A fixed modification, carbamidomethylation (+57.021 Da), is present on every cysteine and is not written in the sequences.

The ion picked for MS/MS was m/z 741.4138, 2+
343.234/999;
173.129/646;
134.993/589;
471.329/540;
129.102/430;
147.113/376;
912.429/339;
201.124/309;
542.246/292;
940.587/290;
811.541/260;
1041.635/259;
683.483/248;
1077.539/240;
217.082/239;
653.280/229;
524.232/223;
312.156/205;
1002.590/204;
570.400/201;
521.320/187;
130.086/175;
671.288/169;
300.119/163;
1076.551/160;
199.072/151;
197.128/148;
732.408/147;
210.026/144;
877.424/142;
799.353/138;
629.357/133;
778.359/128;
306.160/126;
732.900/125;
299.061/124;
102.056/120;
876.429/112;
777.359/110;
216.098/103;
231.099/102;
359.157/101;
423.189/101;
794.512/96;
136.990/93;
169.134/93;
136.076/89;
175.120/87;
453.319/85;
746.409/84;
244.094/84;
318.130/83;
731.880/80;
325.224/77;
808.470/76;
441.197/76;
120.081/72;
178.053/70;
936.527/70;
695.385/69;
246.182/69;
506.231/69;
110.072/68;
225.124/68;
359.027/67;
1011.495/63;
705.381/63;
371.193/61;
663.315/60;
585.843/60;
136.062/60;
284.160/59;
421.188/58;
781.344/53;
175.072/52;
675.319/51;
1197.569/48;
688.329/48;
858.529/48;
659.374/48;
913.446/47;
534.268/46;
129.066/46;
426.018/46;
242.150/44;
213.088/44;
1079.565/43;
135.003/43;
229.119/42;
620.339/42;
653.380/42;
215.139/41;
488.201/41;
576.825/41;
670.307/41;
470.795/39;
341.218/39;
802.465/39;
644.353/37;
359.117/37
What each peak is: 147.113 = y1, 246.182 = y2, 343.234 = y3, 471.329 = y4, 570.400 = y5, 683.483 = y6, 811.541 = y7, 940.587 = y8, 470.795 = y8++, 1041.635 = y9, 521.320 = y9++, 585.843 = y10++, 629.357 = y11++, 225.124 = b2, 312.156 = b3, 441.197 = b4, 542.246 = b5, 671.288 = b6, 799.353 = b7, 912.429 = b8, 1011.495 = b9, 129.102 = y1-H2O, 130.086 = y1-NH3, 325.224 = y3-H2O, 453.319 = y4-H2O, 794.512 = y7-NH3, 423.189 = b4-H2O, 524.232 = b5-H2O, 653.280 = b6-H2O, 781.344 = b7-H2O, 197.128 = a2, 284.160 = a3, 732.408 = precursor-H2O++, 732.900 = precursor-NH3++, 173.129 = int LS-CO, 199.072 = int SE-H2O, 201.124 = int LS, 213.088 = int ET-H2O, 217.082 = int SE, 231.099 = int ET, 242.150 = int QL, 300.119 = int SET-H2O, 318.130 = int SET, 341.218 = int QLV, 359.157 = int TEQ, 371.193 = int EQL, 488.201 = int ETEQ, 102.056 = E immonium
Peptide call: [Gln->pyro-Glu]-QLSETEQLVKPVK
Confidence: confident, 99%
Mods: cyclisation to pyroglutamate on the N-terminus | Chemical formula: C66H112N16O22 | Monoisotopic mass: 1480.8137 Da | Precursor mass error: -0.4 ppm | Bonds covered: 11 of 12 | Protein: Phosphoribosylaminoimidazole-succinocarboxamide synthase (purC, P65891) | Residues: 70-82 | Taxon: Staphylococcus aureus | Stretches of unproven order: Q1-L2

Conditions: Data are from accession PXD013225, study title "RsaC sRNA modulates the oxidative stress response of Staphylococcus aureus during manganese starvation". Species sampled: Staphylococcus aureus. Sample details: material: cytoplasmic proteins; method: label-free nanoLC-MS/MS. Peptides were generated by digestion with trypsin.